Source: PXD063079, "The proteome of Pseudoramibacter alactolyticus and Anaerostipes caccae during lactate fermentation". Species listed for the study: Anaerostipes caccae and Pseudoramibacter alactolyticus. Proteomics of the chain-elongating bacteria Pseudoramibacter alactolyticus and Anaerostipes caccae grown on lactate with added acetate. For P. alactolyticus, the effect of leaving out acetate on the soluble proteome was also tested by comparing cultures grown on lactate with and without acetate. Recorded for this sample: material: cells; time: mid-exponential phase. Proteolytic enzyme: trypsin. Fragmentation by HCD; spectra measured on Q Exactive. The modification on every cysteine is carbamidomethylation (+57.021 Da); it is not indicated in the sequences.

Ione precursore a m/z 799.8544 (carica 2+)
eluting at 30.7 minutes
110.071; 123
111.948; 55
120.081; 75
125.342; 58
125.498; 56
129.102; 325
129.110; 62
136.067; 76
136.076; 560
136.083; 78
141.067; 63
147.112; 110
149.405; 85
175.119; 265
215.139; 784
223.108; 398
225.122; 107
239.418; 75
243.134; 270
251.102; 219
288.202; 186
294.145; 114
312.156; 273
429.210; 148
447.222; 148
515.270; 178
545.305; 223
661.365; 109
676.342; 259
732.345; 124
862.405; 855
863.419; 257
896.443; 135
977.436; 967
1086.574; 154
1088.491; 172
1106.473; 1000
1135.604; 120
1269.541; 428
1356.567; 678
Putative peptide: ELSYEDGEMEQLR
Confidence in the match: 0.99
PTMs: none | Calculated monoisotopic mass: 1597.6930 Da | Error: +0.8 ppm | Explained intensity: 72% | Bond coverage: 9 of 12 | Source protein: Histidine triad domain protein (ANACAC_03075, B0MHW3) | Neutral mass: 1597.694 Da | Order taken from the database: E1-L2, G7-E8, E10-Q11
What each peak is:
immonium Y 136.076
y1 175.119
a2 215.139
internal SY-CO 223.108
b2-H2O 225.122
b2 243.134
internal SY 251.102
y2 288.202
b3-H2O 312.156
y4 545.305
y5 676.342
y7 862.405
y8 977.436
y9 1106.473
y10 1269.541
y11 1356.567